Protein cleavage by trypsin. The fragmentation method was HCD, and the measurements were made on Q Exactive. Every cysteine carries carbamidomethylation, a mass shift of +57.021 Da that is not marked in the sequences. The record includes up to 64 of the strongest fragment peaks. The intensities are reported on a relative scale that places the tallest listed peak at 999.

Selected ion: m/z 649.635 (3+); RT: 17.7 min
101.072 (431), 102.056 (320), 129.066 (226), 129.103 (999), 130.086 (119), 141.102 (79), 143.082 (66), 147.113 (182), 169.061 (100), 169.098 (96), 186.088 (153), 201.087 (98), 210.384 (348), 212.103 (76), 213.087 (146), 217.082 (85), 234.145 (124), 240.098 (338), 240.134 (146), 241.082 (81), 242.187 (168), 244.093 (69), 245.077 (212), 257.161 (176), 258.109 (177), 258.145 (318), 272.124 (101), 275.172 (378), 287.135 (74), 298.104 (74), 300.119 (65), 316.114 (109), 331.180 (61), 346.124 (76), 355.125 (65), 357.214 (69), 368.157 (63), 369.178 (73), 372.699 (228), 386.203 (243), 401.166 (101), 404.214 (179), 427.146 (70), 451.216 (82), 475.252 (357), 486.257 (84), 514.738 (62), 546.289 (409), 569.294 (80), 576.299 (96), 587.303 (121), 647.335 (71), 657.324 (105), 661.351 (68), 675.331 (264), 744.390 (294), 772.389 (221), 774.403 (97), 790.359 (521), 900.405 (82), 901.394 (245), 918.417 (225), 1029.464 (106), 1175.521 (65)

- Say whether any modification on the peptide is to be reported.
  No reportable modification.

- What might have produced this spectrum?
  #1 LKDETGQEQQDEAAEQK [99%]

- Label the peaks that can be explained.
  imm(Q) at 101.072 | imm(E) at 102.056 | y1-H2O at 129.103 | y1-NH3 at 130.086 | internal AA at 143.082 | y1 at 147.113 | internal GQ at 186.088 | internal EA at 201.087 | internal DE-CO at 217.082 | internal QE-H2O at 240.098 | b2 at 242.187 | internal QD at 244.093 | internal DE at 245.077 | y2-H2O at 257.161 | internal QE at 258.109 | y2-NH3 at 258.145 | internal EAA at 272.124 | y2 at 275.172 | internal TGQ at 287.135 | internal DEA-H2O at 298.104 | internal DEA at 316.114 | internal DET at 346.124 | b3 at 357.214 | y3-H2O at 386.203 | internal EAAE at 401.166 | y3 at 404.214 | b8++ at 451.216 | y4 at 475.252 | b4 at 486.257 | y9-H2O++ at 514.738 | y5 at 546.289 | b5-H2O at 569.294 | b5 at 587.303 | y6-H2O at 657.324 | y6 at 675.331 | a7 at 744.390 | b7 at 772.389 | y7 at 790.359 | y8-H2O at 900.405 | y8-NH3 at 901.394 | y8 at 918.417 | y10 at 1175.521